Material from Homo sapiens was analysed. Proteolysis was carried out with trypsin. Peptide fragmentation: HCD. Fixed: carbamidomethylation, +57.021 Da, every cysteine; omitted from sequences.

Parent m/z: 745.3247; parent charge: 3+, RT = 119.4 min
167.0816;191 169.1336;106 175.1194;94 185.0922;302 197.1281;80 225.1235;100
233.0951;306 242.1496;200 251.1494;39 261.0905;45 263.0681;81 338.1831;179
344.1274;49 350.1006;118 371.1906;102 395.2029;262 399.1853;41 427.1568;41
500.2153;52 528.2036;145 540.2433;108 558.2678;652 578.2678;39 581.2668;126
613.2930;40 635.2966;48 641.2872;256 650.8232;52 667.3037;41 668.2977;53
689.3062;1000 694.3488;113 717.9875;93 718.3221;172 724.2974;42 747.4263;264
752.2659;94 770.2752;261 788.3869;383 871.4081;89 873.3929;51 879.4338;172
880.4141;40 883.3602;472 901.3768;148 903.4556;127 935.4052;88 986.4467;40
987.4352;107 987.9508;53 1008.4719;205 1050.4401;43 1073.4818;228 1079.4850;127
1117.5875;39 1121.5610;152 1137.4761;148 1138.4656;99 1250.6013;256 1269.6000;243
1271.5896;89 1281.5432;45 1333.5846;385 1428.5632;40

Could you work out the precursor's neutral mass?
That works out to 2232.952 Da: (m/z − 1.00728) × 3.

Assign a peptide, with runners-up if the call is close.
EMTDSSHIPVSDM(+15.99)VMYGYR
Confidence: high, 99%

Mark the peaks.
ion	m/z
int PV-CO	169.13
y1	175.12
int PV	197.13
a2	233.10
int HI	251.15
b2	261.09
int DM(+15.99)	263.07
y2	338.18
b3-H2O	344.13
int SDM(+15.99)	350.10
y3	395.20
int PVSD	399.19
int DSSH	427.16
b10-H2O++	540.24
y4	558.27
y11-CH4SO++	635.30
b12-H2O++	641.29
y11++	667.30
y5	689.31
b7-H2O	770.28
y6	788.39
y7-CH4SO	871.41
b8-H2O	883.36
b8	901.38
y7	935.41
y8-CH4SO	986.45
y17++	987.44
y8	1050.44
b10-H2O	1079.49
y9	1137.48
y11-CH4SO	1269.60
b12-H2O	1281.54
y11	1333.58
b13-H2O	1428.56

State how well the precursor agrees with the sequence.
The calculated m/z equals 745.3236; accordingly, the error equals +1.5 ppm.